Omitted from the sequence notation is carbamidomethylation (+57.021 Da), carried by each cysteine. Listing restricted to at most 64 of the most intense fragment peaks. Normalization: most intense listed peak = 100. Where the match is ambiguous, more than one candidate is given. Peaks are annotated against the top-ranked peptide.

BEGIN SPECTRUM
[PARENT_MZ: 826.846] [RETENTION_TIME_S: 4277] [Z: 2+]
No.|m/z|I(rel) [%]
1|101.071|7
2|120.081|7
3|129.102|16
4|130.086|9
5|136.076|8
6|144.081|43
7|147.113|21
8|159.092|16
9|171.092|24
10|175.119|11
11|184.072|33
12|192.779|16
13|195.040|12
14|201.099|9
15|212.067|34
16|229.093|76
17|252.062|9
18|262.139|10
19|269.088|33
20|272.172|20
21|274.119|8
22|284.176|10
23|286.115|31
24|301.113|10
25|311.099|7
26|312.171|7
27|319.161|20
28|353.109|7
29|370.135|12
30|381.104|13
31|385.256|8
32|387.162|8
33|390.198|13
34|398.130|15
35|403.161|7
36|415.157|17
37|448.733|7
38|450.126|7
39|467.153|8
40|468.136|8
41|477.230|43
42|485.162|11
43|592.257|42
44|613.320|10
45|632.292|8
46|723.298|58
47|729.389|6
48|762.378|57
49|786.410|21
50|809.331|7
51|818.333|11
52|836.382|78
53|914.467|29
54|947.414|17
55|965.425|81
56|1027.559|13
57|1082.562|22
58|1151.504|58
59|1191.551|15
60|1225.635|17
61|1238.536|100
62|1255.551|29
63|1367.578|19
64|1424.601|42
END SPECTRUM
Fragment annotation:
| m/z | ion |
|---|---|
| 1238.54 | y11 |
| 965.43 | y9 |
| 836.38 | y8 |
| 229.09 | b2 |
| 723.30 | y7 |
| 1151.50 | y10 |
| 477.23 | y5 |
| 592.26 | y6 |
| 1424.60 | y13 |
| 212.07 | b2-NH3 |
| 269.09 | b3-NH3 |
| 286.12 | b3 |
| 147.11 | y1 |
| 319.16 | y3 |
| 1367.58 | y12 |
| 415.16 | b4 |
| 947.41 | y9-H2O |
| 159.09 | Imm-W |
| 129.10 | y1-H2O |
| 398.13 | b4-NH3 |
| 390.20 | y4 |
| 818.33 | precursor-NH3++ |
| 485.16 | b5-NH3 |
| 301.11 | int(NGE) |
| 262.14 | y2 |
| 130.09 | y1-NH3 |
| 201.10 | a2 |
| 387.16 | a4 |
| 274.12 | int(SW) |
| 403.16 | int(ESW) |
Assignment: NNGESWELMDSAGN[Deamidated]K 0.99
Mods: deamidation on N14 | Formula: C67H101N19O28S | Intensity explained: 64% | Taxon: Homo sapiens | Precursor neutral mass: 1651.677 Da | Order not shown by the fragments: none

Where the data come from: organism=Homo sapiens. The sample: material: saliva; clinical group: healthy; fraction: 2. Digest: trypsin. Precursors were fragmented using HCD.